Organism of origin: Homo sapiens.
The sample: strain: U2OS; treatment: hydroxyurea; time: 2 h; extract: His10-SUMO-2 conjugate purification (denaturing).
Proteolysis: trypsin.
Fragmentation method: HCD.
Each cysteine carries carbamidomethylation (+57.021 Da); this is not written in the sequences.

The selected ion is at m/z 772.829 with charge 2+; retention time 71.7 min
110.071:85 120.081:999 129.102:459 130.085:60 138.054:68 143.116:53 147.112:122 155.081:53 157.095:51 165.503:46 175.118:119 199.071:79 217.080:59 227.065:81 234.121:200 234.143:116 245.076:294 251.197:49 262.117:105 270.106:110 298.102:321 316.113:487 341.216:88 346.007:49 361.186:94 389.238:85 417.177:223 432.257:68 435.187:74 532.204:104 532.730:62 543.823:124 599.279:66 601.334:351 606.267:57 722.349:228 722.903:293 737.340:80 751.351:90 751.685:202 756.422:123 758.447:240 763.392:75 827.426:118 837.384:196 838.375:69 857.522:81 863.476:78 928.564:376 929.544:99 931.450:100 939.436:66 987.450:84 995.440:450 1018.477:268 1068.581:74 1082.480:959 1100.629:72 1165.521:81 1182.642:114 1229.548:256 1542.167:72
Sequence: EDAFSGTDWM[Oxidation]LEK
Est. probability: 90%
Not ruled out: n/a
Elemental formula: C67H97N15O25S; Theoretical neutral mass: 1543.6501 Da; Bonds covered: 8 of 12; Protein: Cyclic AMP-dependent transcription factor ATF-4 (ATF4, P18848); Protein positions: 76-88; Species: Homo sapiens; Observed mass: 1543.643 Da
Peak labels: 120.081 = imm. F, 1082.480 = y9, 316.113 = b3, 129.102 = y1-H2O, 995.440 = y8, 298.102 = b3-H2O, 245.076 = b2, 1018.477 = y9-CH4SO, 1229.548 = y10, 722.349 = y5, 837.384 = y6, 147.112 = y1, 532.204 = b5-H2O, 931.450 = y8-CH4SO, 389.238 = y3, 227.065 = b2-H2O, 130.085 = y1-NH3, 217.080 = a2, 606.267 = y10-H2O(2+)